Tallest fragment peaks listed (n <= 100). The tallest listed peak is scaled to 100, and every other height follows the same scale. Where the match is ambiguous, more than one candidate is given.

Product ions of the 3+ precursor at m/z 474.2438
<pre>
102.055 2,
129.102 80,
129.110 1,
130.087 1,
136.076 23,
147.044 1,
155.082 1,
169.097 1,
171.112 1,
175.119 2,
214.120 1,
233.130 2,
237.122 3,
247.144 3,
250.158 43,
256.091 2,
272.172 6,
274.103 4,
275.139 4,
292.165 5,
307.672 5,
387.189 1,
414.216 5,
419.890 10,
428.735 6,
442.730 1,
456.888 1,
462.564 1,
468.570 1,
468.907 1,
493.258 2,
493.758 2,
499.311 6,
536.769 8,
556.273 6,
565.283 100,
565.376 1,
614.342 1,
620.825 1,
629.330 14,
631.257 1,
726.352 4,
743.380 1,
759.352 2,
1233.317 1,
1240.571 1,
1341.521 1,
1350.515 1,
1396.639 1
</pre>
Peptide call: YKGSEIEDARPR
Certainty: firm
Elemental formula: C60H97N19O21; Theoretical neutral mass: 1419.7106 Da; Error: -0.8 ppm; Bonds covered: 10 of 11; Protein's organism: Paracoccus denitrificans
Assignments:
102.055 → E immonium
136.076 → Y immonium
175.119 → y1
250.158 → y4^2
256.091 → internal-GSE-H2O
272.172 → y2
274.103 → internal-GSE
275.139 → b2-NH3
292.165 → b2
307.672 → y5^2
387.189 → internal-GSEI
419.890 → y11^3
428.735 → y7^2
468.570 → parent-NH3^3
468.907 → parent-NH3^3 13C
493.258 → y8^2
493.758 → y8^2 13C
499.311 → y4
536.769 → y9^2
556.273 → y10-H2O^2
565.283 → y10^2
614.342 → y5
629.330 → y11^2
726.352 → y6-NH3
743.380 → y6

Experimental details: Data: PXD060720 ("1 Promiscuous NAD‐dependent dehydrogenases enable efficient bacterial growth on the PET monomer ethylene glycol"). Sample organism: Paracoccus denitrificans SD1. Experimental condition: material: cells. Peptides were generated by digestion with trypsin. Note that the data were acquired on Orbitrap Exploris 480 with HCD fragmentation.